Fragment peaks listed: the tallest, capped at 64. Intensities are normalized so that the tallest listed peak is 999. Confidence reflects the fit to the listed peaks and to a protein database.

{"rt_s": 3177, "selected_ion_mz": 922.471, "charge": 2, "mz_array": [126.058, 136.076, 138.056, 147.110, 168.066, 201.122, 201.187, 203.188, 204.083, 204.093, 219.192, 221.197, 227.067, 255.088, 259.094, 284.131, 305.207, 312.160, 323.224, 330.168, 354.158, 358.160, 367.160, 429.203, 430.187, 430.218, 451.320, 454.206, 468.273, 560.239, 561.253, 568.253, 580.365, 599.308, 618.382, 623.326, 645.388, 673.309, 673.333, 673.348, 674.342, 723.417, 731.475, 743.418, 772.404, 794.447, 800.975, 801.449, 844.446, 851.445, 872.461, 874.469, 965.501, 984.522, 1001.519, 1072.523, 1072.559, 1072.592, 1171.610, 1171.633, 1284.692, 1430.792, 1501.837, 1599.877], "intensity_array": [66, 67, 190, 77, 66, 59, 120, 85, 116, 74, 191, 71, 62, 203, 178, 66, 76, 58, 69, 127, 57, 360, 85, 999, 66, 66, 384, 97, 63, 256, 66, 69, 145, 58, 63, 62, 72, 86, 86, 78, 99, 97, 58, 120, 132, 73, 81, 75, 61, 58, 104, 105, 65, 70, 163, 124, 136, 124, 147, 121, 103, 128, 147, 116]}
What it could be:
1) (+42.01)-SDIAMLVAEEYEK(+304.21): firm, 99%
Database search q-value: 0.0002 | Neutral mass: 1842.927 Da | Order taken from the database: S1-D2
Ion assignments:
429.203  b4+
451.320  y1+
358.160  b3+
560.239  b5+
259.094  internal EE
1001.519  y5+
1171.610  y7+
580.365  y2+
1072.559  y6+
772.404  b7+
330.168  a3+
743.418  y3+
1599.877  y11+
872.461  y4+
1284.692  y8+
673.333  b6+
136.076  imm. Y
227.067  b2-H2O+

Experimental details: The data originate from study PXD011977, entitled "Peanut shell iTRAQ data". Species: Arachis hypogaea. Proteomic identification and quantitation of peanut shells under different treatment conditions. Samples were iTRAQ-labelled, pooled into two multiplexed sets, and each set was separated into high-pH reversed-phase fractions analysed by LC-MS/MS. Recorded for this sample: run type: fraction series; material: shell; extract: high-pH reversed-phase peptide fraction; itraq channels: mixed treatment conditions. Proteins were subjected to digestion with trypsin. Instrument | TripleTOF 5600.